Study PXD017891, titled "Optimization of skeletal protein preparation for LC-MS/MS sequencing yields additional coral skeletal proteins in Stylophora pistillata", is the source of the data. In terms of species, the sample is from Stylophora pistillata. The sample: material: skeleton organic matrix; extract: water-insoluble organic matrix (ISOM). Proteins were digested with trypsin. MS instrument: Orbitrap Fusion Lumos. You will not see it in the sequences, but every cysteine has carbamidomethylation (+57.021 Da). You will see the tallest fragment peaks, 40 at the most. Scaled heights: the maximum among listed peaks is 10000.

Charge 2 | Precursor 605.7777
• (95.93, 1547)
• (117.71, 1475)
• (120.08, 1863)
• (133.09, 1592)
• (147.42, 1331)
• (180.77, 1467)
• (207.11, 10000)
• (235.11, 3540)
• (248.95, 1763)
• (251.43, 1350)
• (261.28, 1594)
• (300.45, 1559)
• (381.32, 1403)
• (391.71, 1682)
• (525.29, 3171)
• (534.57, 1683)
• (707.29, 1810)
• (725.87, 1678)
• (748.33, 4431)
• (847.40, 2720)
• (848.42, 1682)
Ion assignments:
748.33  y6
847.40  y7
235.11  b2
707.29  b6
207.11  a2
120.08  immonium F
Peptide call: SFEVDEVEEK
Confidence: 0.80
Precursor neutral mass: 1209.541 Da